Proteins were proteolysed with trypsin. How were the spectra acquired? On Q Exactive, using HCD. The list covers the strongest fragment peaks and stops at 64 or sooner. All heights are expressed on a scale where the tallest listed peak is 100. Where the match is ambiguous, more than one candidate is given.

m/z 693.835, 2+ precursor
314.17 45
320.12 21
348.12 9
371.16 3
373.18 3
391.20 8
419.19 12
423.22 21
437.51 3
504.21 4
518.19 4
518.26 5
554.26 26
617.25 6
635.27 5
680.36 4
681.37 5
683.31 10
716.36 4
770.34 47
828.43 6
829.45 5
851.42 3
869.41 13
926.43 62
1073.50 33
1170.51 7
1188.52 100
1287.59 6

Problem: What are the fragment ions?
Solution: 423.22: y3 +FEK; 554.26: y4 +M; 683.31: y5 +E; 770.34: y6 +S; 869.41: y7 +V; 926.43: y8 +G; 1073.50: y9 +F; 1188.52: y10 +D; 1287.59: y11 +V; 314.17: b3 +VVD; 518.26: b5 +FG; 1170.51: y10-H2O; 320.12: internal-DFG; 348.12: internal-SEM; 391.20: internal-FGVS; 419.19: internal-VDFG

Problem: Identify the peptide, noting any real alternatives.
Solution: {"VVDFGVSEMFEK": "99%"}

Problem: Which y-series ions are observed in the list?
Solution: y3, y4, y5, y6, y7, y8, y9, y10 and y11.

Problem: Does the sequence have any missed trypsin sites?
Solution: No missed sites.

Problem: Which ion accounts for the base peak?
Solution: It is y10 at m/z 1188.52: the last 10 residues (DFGVSEMFEK), charge 1+.

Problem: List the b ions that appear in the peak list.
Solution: b3 and b5.